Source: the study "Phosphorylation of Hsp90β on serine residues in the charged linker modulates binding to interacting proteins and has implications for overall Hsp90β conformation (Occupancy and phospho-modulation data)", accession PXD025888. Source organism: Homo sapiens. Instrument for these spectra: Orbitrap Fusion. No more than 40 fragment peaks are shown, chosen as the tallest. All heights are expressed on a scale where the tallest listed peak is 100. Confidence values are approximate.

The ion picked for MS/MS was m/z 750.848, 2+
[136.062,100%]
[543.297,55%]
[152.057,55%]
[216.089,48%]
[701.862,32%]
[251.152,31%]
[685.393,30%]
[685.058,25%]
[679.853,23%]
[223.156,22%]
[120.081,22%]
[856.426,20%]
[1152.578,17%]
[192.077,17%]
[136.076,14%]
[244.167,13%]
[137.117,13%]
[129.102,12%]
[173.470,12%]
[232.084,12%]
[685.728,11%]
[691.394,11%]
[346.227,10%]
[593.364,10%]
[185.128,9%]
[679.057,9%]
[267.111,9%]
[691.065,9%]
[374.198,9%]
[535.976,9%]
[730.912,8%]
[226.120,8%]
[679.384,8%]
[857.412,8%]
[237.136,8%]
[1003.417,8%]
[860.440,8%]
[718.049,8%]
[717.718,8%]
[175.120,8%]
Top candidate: unassigned